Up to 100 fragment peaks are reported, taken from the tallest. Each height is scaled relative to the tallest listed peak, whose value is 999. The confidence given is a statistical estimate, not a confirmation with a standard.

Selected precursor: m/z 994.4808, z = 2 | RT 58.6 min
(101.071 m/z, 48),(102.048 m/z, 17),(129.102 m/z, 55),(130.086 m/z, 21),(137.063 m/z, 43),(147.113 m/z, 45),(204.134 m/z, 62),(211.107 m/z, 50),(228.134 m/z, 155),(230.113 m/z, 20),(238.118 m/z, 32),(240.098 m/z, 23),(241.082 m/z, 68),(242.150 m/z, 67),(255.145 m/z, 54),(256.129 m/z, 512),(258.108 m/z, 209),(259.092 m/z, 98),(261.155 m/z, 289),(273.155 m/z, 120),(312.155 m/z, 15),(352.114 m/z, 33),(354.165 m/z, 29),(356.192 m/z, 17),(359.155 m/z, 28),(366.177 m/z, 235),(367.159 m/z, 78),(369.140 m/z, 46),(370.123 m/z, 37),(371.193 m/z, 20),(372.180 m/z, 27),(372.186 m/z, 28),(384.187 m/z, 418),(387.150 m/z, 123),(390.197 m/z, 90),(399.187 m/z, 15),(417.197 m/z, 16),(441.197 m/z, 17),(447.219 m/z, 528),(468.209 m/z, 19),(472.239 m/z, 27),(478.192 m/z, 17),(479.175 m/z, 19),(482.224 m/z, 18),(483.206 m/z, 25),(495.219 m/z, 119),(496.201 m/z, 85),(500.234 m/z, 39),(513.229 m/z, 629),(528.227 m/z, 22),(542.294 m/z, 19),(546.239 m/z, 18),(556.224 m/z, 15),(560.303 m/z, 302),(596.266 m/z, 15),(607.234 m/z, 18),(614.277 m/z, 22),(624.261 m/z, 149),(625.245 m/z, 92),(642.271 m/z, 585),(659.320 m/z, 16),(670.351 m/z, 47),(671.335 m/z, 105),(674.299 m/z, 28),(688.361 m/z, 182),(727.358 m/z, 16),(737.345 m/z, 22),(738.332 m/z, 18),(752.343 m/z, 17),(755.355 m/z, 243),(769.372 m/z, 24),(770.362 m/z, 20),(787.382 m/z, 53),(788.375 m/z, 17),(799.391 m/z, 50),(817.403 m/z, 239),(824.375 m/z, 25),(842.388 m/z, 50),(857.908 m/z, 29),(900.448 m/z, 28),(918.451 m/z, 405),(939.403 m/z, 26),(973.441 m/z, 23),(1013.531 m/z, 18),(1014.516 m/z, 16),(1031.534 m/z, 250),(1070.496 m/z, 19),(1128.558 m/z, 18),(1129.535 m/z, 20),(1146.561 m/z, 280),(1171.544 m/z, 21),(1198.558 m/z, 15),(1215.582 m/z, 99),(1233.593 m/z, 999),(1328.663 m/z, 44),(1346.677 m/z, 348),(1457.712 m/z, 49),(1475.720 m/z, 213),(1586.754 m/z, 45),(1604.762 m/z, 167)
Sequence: (fo)-NLQEEISDLTEQLGEGGK
Assignment confidence: 0.60
Close rivals: anything else - 0.40
Measured neutral mass: 1986.947 Da
Interpreted peaks: 147.113 is y1, 204.134 is y2, 261.155 is y3, 390.197 is y4, 447.219 is y5, 560.303 is y6, 688.361 is y7, 817.403 is y8, 918.451 is y9, 1031.534 is y10, 1146.561 is y11, 1233.593 is y12, 1346.677 is y13, 1475.720 is y14, 1604.762 is y15, 256.129 is b2, 384.187 is b3, 513.229 is b4, 642.271 is b5, 755.355 is b6, 842.388 is b7, 1070.496 is b9, 1171.544 is b10, 129.102 is y1-18, 130.086 is y1-17, 372.186 is y4-18, 542.294 is y6-18, 670.351 is y7-18, 671.335 is y7-17, 799.391 is y8-18, 900.448 is y9-18, 1013.531 is y10-18, 1014.516 is y10-17, 1128.558 is y11-18, 1129.535 is y11-17, 1215.582 is y12-18, 1328.663 is y13-18, 1457.712 is y14-18, 1586.754 is y15-18, 857.908 is y16-18^2, 238.118 is b2-18, 366.177 is b3-18, 367.159 is b3-17, 495.219 is b4-18, 496.201 is b4-17, 624.261 is b5-18, 625.245 is b5-17, 737.345 is b6-18, 738.332 is b6-17, 824.375 is b7-18, 939.403 is b8-18, 228.134 is a2, 356.192 is a3, 614.277 is a5, 727.358 is a6, 230.113 is internal-QE-28, 240.098 is internal-QE-18, 241.082 is internal-EE-18, 242.150 is internal-LQ, 258.108 is internal-QE, 259.092 is internal-EE, 359.155 is internal-TEQ, 369.140 is internal-QEE-18, 371.193 is internal-LQE, 387.150 is internal-QEE, 417.197 is internal-SDLT, 472.239 is internal-LTEQ, 500.234 is internal-LQEE, 101.071 is immonium Q

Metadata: The sample originates from Homo sapiens. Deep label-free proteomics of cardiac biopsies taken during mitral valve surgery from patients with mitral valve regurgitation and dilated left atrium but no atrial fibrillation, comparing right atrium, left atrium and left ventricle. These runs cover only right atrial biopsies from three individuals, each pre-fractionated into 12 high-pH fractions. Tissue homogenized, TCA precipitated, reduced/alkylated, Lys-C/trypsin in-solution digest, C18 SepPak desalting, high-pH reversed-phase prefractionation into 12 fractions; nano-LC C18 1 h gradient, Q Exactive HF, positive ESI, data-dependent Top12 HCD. Experimental condition: material: right atrium biopsy; clinical group: mitral valve regurgitation; fraction: 1. Proteins were cut into peptides with trypsin. Peptides were fragmented with HCD.